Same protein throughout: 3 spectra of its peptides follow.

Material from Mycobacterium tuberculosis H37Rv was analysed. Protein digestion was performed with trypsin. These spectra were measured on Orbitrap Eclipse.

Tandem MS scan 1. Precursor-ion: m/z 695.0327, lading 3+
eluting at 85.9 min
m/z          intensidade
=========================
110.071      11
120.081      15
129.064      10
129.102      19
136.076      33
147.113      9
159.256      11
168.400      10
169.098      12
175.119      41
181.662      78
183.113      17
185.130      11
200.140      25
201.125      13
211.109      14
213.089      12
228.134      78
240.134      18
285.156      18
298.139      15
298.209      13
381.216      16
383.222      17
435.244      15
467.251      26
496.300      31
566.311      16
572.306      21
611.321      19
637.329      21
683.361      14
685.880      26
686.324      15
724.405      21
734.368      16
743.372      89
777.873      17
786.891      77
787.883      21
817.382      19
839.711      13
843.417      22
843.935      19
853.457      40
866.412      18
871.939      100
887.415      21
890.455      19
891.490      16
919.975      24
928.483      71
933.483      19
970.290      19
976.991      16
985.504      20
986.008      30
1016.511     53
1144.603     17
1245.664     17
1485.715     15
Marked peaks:
m/z 871.939: y_15++
m/z 743.372: y_12++
m/z 228.134: b_2
m/z 786.891: y_13++
m/z 928.483: y_16++
m/z 1016.511: y_8
m/z 175.119: y_1
m/z 853.457: y_7
m/z 136.076: imm(Y)
m/z 496.300: y_4
m/z 986.008: y_17++ iso1
m/z 200.140: a_2
m/z 919.975: y_16-NH3++
m/z 843.417: y_14++
m/z 724.405: y_6
m/z 637.329: y_10++
m/z 985.504: y_17++
m/z 611.321: y_5
m/z 285.156: int. NLG
m/z 183.113: int. LS-H2O
m/z 1144.603: y_9
m/z 383.222: y_3
m/z 777.873: y_13-H2O++
m/z 381.216: b_4-NH3
m/z 976.991: y_17-NH3++
m/z 734.368: y_12-H2O++
m/z 686.324: y_11-NH3++
m/z 1485.715: y_12
m/z 211.109: b_2-NH3
m/z 201.125: int. LS
m/z 110.071: imm(H)
ID: INLGLSPDEKYELDLHAR
Confidence: 99%

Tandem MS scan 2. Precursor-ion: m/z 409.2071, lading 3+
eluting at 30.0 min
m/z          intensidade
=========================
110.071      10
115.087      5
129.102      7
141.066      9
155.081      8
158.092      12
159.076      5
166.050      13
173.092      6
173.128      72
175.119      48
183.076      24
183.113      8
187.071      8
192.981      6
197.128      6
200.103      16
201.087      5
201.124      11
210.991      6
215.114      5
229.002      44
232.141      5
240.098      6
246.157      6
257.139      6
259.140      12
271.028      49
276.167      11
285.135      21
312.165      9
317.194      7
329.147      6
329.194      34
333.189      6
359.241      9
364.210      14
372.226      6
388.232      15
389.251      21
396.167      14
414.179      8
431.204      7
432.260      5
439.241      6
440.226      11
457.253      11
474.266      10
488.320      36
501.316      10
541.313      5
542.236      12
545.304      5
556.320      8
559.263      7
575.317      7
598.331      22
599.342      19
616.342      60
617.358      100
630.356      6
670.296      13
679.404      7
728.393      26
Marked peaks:
m/z 175.119: y_1
m/z 329.194: y_3
m/z 285.135: b_2
m/z 396.167: b_3-H2O
m/z 670.296: b_5
m/z 158.092: y_1-NH3
m/z 542.236: b_4
m/z 440.226: y_4-NH3
m/z 457.253: y_4
m/z 110.071: imm(H)
m/z 312.165: y_3-NH3
m/z 414.179: b_3
m/z 556.320: y_5
m/z 439.241: y_4-H2O
m/z 257.139: a_2
m/z 232.141: y_2
m/z 215.114: y_2-NH3
ID: HFEQQVQPGR
Confidence: 99%

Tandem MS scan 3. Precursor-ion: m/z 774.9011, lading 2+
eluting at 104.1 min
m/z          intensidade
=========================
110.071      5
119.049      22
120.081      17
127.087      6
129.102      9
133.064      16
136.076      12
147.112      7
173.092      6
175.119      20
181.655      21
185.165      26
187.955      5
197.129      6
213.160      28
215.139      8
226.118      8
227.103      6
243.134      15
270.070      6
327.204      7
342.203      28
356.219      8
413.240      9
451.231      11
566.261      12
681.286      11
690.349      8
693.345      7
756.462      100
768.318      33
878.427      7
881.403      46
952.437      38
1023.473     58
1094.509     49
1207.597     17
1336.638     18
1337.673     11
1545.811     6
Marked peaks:
m/z 1023.473: y_9
m/z 1094.509: y_10
m/z 881.403: y_7
m/z 952.437: y_8
m/z 768.318: y_6
m/z 213.160: b_2
m/z 342.203: b_3
m/z 185.165: a_2
m/z 175.119: y_1
m/z 1336.638: y_12
m/z 120.081: imm(F)
m/z 1207.597: y_11
m/z 243.134: int. LE
m/z 566.261: y_4
m/z 451.231: y_3
m/z 681.286: y_5
m/z 356.219: int. LEL
m/z 215.139: int. LE-CO
m/z 327.204: int. LAAA
ID: VLELAAALSDDFER
Confidence: 99%

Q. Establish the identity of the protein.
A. ESX-1 secretion-associated protein EspI (espI, P9WJC5).

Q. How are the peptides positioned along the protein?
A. INLGLSPDEKYELDLHAR (391-408), HFEQQVQPGR (611-620), VLELAAALSDDFER (649-662).

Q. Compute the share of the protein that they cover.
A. Residues covered: 42; residues in the protein: 666; coverage: 6%.